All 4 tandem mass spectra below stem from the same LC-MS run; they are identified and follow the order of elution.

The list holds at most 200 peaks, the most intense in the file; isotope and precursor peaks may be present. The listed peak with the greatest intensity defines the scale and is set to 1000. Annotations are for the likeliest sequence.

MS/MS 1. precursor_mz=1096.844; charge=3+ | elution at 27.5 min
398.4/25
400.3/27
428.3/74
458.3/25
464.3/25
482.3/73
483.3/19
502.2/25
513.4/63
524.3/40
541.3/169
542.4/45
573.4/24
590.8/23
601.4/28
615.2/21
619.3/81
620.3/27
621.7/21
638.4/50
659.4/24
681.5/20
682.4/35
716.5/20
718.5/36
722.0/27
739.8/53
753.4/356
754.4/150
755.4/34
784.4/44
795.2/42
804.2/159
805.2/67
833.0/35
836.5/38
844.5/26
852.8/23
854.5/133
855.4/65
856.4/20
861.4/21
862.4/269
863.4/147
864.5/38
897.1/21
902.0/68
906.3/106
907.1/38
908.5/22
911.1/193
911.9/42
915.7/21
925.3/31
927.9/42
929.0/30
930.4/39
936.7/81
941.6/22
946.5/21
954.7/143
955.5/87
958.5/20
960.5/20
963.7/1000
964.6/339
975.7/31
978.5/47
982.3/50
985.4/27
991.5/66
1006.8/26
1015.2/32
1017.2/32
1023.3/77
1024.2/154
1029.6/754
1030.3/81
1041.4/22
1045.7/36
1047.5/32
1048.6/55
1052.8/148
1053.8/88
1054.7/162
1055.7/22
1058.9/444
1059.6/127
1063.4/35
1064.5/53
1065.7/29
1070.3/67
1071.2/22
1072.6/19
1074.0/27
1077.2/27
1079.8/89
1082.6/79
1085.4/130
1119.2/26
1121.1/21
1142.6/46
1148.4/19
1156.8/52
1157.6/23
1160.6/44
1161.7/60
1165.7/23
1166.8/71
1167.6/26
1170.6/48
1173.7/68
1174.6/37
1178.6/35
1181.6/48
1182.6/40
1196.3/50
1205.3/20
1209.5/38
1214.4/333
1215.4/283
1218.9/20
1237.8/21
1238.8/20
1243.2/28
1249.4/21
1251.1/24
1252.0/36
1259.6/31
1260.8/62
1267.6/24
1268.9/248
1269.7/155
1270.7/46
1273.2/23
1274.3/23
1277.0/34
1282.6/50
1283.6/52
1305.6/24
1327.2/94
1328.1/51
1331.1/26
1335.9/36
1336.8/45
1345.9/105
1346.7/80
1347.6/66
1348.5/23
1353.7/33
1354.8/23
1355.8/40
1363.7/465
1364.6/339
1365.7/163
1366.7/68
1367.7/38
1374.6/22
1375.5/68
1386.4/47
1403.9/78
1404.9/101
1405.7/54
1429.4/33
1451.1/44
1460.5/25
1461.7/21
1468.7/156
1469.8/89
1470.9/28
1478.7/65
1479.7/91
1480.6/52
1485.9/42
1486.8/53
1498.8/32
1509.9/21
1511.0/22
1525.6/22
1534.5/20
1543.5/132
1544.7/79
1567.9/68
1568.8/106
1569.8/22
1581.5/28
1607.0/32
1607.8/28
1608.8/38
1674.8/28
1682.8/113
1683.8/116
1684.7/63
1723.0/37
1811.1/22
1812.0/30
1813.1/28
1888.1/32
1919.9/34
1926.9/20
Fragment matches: 482.3 y4, 619.3 y5, 718.5 y6, 862.4 y8, 1064.5 y10, 1363.7 y13, 1478.7 y14, 804.2 y15²⁺, 911.1 y17²⁺, 1054.7 y20²⁺, 1268.9 y24²⁺, 1058.9 y30³⁺, 428.3 b4, 541.3 b5, 638.4 b6, 753.4 b7, 854.5 b8, 1181.6 b11, 1282.6 b12, 1353.7 b13, 1468.7 b14, 1682.8 b16, 906.3 b17²⁺, 963.7 b18²⁺, 1214.4 b23²⁺, 936.7 b27³⁺, 1543.5 b29²⁺, 1029.6 b29³⁺, 464.3 y4-H2O, 954.7 b18-H2O²⁺ or y27³⁺, 483.3 y4 13C, 542.4 b5 13C, 620.3 y5 13C, 754.4 b7 13C, 855.4 b8 13C, 863.4 y8 13C, 1182.6 b11 13C, 1354.8 b13 13C, 1364.6 y13 13C, 1469.8 b14 13C, 1683.8 b16 13C
Potential peptides: {"DRGVLPDTPTETADVDKDPTTSDGSVHYDGK": 0.99}
PTMs: none; Monoisotopic mass: 3287.5066 Da; Order not shown by the fragments: R2-V4, P9-E11, V15-D16, P19-T21, S22-D23, G24-S25, Y28-D29, G30-K31

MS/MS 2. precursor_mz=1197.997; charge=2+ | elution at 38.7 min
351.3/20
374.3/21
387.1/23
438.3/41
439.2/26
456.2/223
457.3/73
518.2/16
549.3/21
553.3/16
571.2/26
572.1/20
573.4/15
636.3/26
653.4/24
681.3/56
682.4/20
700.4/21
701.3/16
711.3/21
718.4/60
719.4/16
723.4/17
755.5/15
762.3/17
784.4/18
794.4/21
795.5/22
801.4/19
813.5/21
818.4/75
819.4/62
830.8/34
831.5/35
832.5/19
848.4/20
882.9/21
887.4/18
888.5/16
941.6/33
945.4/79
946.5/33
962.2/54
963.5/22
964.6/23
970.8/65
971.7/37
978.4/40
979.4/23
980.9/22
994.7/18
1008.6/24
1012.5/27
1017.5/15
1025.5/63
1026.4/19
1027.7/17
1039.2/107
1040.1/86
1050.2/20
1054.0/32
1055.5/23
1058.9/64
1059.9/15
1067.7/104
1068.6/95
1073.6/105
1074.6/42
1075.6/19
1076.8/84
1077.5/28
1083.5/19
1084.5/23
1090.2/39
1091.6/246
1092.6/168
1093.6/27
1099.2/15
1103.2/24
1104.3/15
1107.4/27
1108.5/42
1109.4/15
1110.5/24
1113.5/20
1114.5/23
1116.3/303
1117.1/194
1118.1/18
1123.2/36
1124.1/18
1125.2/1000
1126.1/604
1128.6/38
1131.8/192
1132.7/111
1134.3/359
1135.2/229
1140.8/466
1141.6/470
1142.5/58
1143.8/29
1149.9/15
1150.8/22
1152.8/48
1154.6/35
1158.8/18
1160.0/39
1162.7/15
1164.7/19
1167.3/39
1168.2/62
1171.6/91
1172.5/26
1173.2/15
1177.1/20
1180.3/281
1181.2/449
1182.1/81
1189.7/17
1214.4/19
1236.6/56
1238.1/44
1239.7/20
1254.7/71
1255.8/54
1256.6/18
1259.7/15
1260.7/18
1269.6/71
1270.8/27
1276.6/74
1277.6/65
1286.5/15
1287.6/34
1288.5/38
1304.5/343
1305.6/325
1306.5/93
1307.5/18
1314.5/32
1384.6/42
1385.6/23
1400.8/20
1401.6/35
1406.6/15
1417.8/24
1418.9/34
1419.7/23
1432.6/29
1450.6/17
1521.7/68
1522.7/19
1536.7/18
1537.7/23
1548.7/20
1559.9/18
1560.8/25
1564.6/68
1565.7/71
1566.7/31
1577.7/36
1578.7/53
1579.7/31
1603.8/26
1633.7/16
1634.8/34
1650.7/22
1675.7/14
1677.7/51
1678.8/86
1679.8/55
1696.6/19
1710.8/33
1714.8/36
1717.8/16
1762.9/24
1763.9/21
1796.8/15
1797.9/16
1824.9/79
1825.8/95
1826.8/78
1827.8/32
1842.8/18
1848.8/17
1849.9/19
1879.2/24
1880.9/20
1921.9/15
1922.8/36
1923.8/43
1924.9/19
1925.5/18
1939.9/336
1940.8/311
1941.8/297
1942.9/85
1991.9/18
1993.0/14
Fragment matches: 456.2 y4, 718.4 y6, 831.5 y7, 1091.6 y9, 1254.7 y10, 1417.8 y11, 1577.7 y12, 1714.8 y13, 1140.8 y17²⁺, 681.3 b5, 818.4 b6, 978.4 b7, 1141.6 b8, 1304.5 b9, 1401.6 b10, 1564.6 b11, 1677.7 b12, 1824.9 b13, 1939.9 b14, 1039.2 b15²⁺, 1067.7 b16²⁺, 1125.2 b17²⁺, 438.3 y4-H2O, 813.5 y7-H2O, 1073.6 y9-H2O, 1236.6 y10-H2O, 1131.8 y17-H2O²⁺, 1287.6 b9-NH3, 1384.6 b10-NH3, 1922.8 b14-NH3, 653.4 a5, 1113.5 a8, 1276.6 a9, 457.3 y4 13C, 682.4 b5 13C, 719.4 y6 13C, 832.5 y7 13C, 979.4 b7 13C, 1092.6 y9 13C, 1142.5 b8 13C, 1255.8 y10 13C, 1305.6 b9 13C, 1385.6 b10-NH3 13C, 1565.7 b11 13C, 1825.8 b13 13C, 1923.8 b14-NH3 13C, 1940.8 b14 13C
Potential peptides: {"DRDMYHC[+57.0215]YYPYLFDHGDK": 0.99}
PTMs: carbamidomethylation on C7; Monoisotopic mass: 2393.9834 Da; Order not shown by the fragments: R2-Y5

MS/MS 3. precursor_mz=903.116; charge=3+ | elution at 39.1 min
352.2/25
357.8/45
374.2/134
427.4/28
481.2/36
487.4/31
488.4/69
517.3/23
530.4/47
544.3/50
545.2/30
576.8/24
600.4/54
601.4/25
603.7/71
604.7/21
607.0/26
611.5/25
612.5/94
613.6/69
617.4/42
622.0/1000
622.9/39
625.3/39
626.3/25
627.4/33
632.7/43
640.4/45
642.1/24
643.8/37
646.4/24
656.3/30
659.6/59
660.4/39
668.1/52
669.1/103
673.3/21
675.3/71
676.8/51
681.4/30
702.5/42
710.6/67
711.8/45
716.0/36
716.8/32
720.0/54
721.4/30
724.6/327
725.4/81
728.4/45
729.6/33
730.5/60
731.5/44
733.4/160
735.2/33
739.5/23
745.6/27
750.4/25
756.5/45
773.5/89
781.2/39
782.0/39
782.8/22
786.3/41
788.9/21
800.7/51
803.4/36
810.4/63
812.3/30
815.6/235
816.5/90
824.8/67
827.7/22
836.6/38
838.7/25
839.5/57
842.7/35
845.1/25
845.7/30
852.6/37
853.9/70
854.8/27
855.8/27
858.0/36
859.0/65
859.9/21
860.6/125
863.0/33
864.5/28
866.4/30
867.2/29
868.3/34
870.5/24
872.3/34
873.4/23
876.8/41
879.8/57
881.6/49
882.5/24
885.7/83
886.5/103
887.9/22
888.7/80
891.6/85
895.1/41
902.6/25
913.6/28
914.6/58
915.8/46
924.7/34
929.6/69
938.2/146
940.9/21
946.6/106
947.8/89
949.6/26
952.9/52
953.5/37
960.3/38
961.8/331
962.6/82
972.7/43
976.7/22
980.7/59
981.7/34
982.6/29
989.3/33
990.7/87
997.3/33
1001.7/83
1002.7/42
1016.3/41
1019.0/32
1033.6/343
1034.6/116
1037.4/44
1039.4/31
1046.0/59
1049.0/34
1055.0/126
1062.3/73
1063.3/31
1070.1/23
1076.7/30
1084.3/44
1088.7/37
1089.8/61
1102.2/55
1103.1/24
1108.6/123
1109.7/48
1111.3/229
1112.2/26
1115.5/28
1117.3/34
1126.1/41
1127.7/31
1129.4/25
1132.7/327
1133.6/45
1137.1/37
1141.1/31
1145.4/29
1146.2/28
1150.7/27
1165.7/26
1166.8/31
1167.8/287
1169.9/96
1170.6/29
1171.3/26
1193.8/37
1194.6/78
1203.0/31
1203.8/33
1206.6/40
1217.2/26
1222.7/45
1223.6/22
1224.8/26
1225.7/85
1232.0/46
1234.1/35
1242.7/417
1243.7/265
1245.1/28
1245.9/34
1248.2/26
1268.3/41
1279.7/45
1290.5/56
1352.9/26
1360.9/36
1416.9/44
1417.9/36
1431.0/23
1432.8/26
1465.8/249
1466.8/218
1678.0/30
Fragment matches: 374.2 y3, 487.4 y4, 815.6 y7, 914.6 y8, 1001.7 y9, 1088.7 y10, 1242.7 y12, 622.0 y12²⁺, 427.4 b4, 612.5 b6, 1108.6 b11, 1165.7 b12, 1279.7 b13, 669.1 b14²⁺, 1465.8 b15, 733.4 b15²⁺, 990.7 b21²⁺, 1055.0 b22²⁺, 1111.3 b23²⁺, 1167.8 b24²⁺, 1225.7 y12-NH3, 724.6 b15-H2O²⁺, 938.2 b20-H2O²⁺, 816.5 y7 13C, 1002.7 y9 13C, 1109.7 b11 13C, 1243.7 y12 13C, 1466.8 b15 13C
Potential peptides: {"IALENAHSSNAGNGEPGSSVSQILAQR": 0.99}
PTMs: none; Monoisotopic mass: 2706.3321 Da; Order not shown by the fragments: I1-E4, N5-A6, H7-A11, P16-G17, A25-R27

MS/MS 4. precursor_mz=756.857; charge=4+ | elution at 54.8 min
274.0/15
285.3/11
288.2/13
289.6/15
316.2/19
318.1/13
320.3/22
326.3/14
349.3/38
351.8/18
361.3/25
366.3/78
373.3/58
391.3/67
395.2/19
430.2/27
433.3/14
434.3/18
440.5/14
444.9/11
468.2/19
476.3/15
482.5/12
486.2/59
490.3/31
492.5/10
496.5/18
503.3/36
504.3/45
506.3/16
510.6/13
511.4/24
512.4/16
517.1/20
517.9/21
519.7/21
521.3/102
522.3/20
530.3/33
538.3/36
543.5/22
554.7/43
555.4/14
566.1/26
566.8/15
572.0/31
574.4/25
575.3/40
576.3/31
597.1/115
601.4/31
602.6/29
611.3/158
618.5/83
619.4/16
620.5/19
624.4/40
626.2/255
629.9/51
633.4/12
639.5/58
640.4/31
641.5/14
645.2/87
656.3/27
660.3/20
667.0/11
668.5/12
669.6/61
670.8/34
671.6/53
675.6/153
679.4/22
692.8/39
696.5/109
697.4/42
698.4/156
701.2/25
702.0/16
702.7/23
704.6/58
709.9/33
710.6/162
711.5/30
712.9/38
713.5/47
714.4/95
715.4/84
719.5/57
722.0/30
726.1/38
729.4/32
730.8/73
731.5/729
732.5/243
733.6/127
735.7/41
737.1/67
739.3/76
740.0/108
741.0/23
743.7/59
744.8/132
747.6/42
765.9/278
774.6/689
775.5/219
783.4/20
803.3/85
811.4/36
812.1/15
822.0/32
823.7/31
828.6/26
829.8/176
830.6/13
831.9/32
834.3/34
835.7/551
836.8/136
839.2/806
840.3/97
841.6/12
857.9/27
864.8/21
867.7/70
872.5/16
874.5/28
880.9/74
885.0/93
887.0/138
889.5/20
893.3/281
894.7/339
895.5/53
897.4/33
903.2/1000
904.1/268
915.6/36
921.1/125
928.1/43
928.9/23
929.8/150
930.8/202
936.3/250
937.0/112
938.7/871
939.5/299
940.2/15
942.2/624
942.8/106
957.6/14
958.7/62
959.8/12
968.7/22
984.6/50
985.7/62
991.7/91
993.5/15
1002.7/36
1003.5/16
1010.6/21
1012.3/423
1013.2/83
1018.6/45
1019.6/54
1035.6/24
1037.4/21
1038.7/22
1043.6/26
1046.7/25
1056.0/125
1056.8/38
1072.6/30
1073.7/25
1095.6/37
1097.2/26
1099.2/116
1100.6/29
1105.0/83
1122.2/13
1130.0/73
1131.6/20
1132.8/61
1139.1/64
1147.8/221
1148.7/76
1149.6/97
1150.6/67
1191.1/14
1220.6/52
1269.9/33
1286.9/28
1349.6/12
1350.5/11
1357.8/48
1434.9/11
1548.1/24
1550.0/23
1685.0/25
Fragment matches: 511.4 y4, 774.6 y12²⁺, 839.2 y13²⁺, 903.2 y14²⁺, 938.7 y15²⁺, 626.2 y15³⁺, 1012.3 y16²⁺, 1099.2 y18²⁺, 1147.8 y19²⁺, 803.3 y20³⁺, 835.7 y21³⁺, 942.2 y24³⁺, 521.3 b5, 618.5 b6, 731.5 b7, 1149.6 b11, 1220.6 b12, 942.8 b17²⁺, 714.4 b7-NH3, 522.3 b5 13C, 619.4 b6 13C, 732.5 b7 13C, 1150.6 b11 13C
Potential peptides: {"SNFGDPLPSSFAQEPYFEEEIEAHRK": 0.99}
PTMs: none; Monoisotopic mass: 3023.3937 Da; Order not shown by the fragments: S1-N2, F3-D5, P15-F17, E18-E22, A23-K26

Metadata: Species of origin: Trypanosoma brucei brucei TREU927. Reduction (TCEP), alkylation (iodoacetamide), Lys-C and trypsin digestion, Sep-Pak tC18 cleanup; LC-MS/MS on LTQ Orbitrap Elite, 120,000 resolution MS1, ion trap fragmentation. The sample: strain: TREU927; material: affinity-purified mitoribosomal small subunit assembly intermediate. Digestion protease: trypsin. Data acquired on LTQ Orbitrap Elite. Fragment masses are of low resolution, good to about 0.5 m/z.